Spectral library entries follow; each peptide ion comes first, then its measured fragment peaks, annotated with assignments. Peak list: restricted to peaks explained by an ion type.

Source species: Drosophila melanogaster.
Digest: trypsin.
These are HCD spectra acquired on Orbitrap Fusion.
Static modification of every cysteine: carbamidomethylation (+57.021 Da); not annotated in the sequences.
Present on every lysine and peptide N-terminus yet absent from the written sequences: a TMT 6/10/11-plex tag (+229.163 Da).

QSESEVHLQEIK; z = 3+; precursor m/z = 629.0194
1. 110.071|100 H immonium
2. 223.155|7 internal HL-CO
3. 230.170|16 intact tag
4. 237.134|4 internal VH
5. 242.149|2 internal LQ
6. 251.150|6 internal HL
7. 330.234|2 a(1)+
8. 358.228|6 b(1)+
9. 364.728|2 y(4)-H2O++
10. 376.275|22 y(1)+
11. 445.260|3 b(2)+
12. 489.359|17 y(2)+
13. 498.806|3 y(6)++
14. 513.756|13 b(7)++
15. 546.307|2 a(3)+
16. 570.297|2 b(8)++
17. 574.302|8 b(3)+
18. 600.391|3 y(3)-H2O+
19. 618.402|17 y(3)+
20. 633.340|2 a(4)+
21. 634.327|2 b(9)++
22. 643.324|3 b(4)-H2O+
23. 661.335|12 b(4)+
24. 698.848|2 b(10)++
25. 728.450|4 y(4)-H2O+
26. 729.433|9 y(4)-NH3+
27. 746.460|27 y(4)+
28. 762.382|14 a(5)+
29. 772.368|5 b(5)-H2O+
30. 790.377|68 b(5)+
31. 859.544|17 y(5)+
32. 861.450|11 a(6)+
33. 889.445|53 b(6)+
34. 996.604|3 y(6)+
35. 1026.503|3 b(7)+
How sure: 99%

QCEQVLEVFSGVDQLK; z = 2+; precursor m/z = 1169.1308
1. 230.170|100 intact tag
2. 244.093|7 internal DQ
3. 330.234|13 a(1)+
4. 358.229|43 b(1)+
5. 376.275|69 y(1)+
6. 418.139|7 internal CEQ
7. 489.359|26 y(2)+
8. 490.265|11 a(2)+
9. 518.261|23 b(2)+
10. 600.392|18 y(3)-NH3+
11. 617.418|64 y(3)+
12. 619.307|15 a(3)+
13. 647.301|35 b(3)+
14. 732.445|21 y(4)+
15. 747.365|30 a(4)+
16. 775.360|92 b(4)+
17. 846.437|20 a(5)+
18. 874.429|77 b(5)+
19. 888.536|19 y(6)+
20. 959.517|8 a(6)+
21. 975.564|33 y(7)+
22. 987.512|47 b(6)+
23. 1116.553|65 b(7)+
24. 1122.635|29 y(8)+
25. 1160.615|7 precursor-NH3++
26. 1215.624|33 b(8)+
27. 1221.702|20 y(9)+
28. 1350.742|15 y(10)+
29. 1362.688|11 b(9)+
30. 1463.825|21 y(11)+
31. 1562.895|10 y(12)+
32. 1720.835|14 b(13)+
How sure: 99%

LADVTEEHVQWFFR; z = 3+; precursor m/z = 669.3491
1. 110.071|94 H immonium
2. 120.081|100 F immonium
3. 159.092|15 W immonium
4. 175.119|35 y(1)+
5. 228.135|12 internal VQ
6. 230.170|54 intact tag
7. 343.254|15 b(1)+
8. 452.228|13 y(3)-NH3+
9. 529.319|34 b(3)+
10. 628.388|14 b(4)+
11. 655.333|16 y(4)+
12. 729.433|27 b(5)+
13. 783.392|29 y(5)+
14. 858.478|25 b(6)+
15. 987.517|24 b(7)+
How sure: 99%